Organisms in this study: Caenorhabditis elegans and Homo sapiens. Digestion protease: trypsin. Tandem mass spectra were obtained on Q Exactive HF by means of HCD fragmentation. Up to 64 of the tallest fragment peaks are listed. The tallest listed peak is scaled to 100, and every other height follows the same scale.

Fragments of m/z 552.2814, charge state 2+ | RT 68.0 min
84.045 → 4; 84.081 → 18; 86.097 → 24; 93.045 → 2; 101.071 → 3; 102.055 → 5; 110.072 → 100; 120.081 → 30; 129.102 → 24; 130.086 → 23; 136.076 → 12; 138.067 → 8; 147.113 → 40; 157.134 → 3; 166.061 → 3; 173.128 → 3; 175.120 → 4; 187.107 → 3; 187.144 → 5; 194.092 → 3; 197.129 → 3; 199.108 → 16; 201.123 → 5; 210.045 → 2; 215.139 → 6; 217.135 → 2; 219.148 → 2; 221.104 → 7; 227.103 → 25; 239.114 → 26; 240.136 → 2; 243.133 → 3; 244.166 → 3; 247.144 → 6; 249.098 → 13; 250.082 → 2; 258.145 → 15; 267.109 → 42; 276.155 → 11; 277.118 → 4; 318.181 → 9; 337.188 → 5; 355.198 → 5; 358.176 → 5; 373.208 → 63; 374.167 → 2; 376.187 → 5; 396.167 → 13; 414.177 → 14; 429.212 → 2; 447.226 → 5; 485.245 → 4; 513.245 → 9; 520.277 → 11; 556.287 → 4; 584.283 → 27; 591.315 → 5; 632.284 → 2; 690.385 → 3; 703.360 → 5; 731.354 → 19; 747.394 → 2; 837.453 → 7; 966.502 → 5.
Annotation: H immonium 110.072, y_3 373.208, b_2 267.109, y_1 147.113, F immonium 120.081, b_5 584.283, a_2 239.114, PE internal 227.103, y_1-18 129.102, y_1-17 130.086, b_6 731.354, K-17 immonium 84.081, PE-28 internal 199.108, y_2-18 258.145, b_3 414.177, b_3-18 396.167, b_2-18 249.098, y_2 276.155, y_4 520.277, b_4 513.245, FVA internal 318.181, y_7 837.453, FV internal 247.144, y_8 966.502, y_5 591.315, EFVA internal 447.226, a_6 703.360, EFV internal 376.187, y_3-18 355.198, E immonium 102.055, EFV-18 internal 358.176, EF internal 277.118, a_5 556.287, E-18 immonium 84.045, y_6 690.385, FV-28 internal 219.148
Hits:
1. HEFVAFPEK: firm
Modified residues: none; Molecular formula: C53H74N12O14; Theoretical neutral mass: 1102.5447 Da; Precursor error: +3.2 ppm; Protein: Protein linkin (lnkn-1, P30639); Protein positions: 186-194; Observed mass: 1102.548 Da; Residues whose order the peaks leave open: none